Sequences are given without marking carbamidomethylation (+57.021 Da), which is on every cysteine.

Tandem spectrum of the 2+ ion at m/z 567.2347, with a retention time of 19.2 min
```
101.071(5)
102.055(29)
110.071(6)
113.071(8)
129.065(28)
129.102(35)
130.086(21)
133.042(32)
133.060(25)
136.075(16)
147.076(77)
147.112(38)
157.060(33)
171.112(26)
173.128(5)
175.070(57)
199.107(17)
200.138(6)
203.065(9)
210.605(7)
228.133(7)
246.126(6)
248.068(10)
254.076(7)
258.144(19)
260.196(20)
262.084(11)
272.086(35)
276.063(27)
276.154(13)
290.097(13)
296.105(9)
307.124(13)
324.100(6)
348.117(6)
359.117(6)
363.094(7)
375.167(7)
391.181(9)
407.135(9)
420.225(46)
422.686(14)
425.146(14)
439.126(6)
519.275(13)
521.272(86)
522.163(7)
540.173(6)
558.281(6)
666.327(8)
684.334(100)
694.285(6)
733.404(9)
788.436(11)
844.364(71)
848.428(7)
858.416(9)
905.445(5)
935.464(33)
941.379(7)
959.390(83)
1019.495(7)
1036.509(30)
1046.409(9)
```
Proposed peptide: SSDCYTCLK 0.99
Modified residues: only the fixed ones
Elemental formula: C45H72N12O18S2
Monoisotopic mass: 1132.4529 Da
Mass error: +1.7 ppm
Matched intensity: 70%
Bond coverage: 7 of 8
Precursor neutral mass: 1132.455 Da
Interpreted peaks:
```
101.071(5) (?)
102.055(29) (?)
110.071(6) (?)
113.071(8) (?)
129.065(28) (?)
129.102(35) (y1-H2O)
130.086(21) (y1-NH3)
133.042(32) (imm C(cam))
133.060(25) (?)
136.075(16) (imm Y)
147.076(77) (a2)
147.112(38) (y1)
157.060(33) (b2-H2O)
171.112(26) (?)
173.128(5) (?)
175.070(57) (b2)
199.107(17) (?)
200.138(6) (?)
203.065(9) (int. SD)
210.605(7) (?)
228.133(7) (?)
246.126(6) (?)
248.068(10) (int. DC-CO)
254.076(7) (?)
258.144(19) (?)
260.196(20) (y2)
262.084(11) (int. TC)
272.086(35) (b3-H2O)
276.063(27) (int. DC)
276.154(13) (?)
290.097(13) (b3)
296.105(9) (int. CY-CO)
307.124(13) (?)
324.100(6) (int. CY)
348.117(6) (?)
359.117(6) (?)
363.094(7) (int. SDC)
375.167(7) (int. TCL)
391.181(9) (?)
407.135(9) (int. CYT-H2O)
420.225(46) (y3)
422.686(14) (y6^2+)
425.146(14) (int. CYT)
439.126(6) (int. DCY)
519.275(13) (?)
521.272(86) (y4)
522.163(7) (?)
540.173(6) (int. DCYT)
558.281(6) (?)
666.327(8) (y5-H2O)
684.334(100) (y5)
694.285(6) (?)
733.404(9) (?)
788.436(11) (?)
844.364(71) (y6)
848.428(7) (?)
858.416(9) (?)
905.445(5) (?)
935.464(33) (?)
941.379(7) (y7-H2O)
959.390(83) (y7)
1019.495(7) (?)
1036.509(30) (?)
1046.409(9) (?)
```

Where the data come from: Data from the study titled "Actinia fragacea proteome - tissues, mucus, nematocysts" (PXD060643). In terms of species, the sample is from Actinia fragacea. Recorded for this sample: extract: SDT buffer protein extract, trypsin digest. Digestion was done with trypsin. Spectra from Q Exactive HF.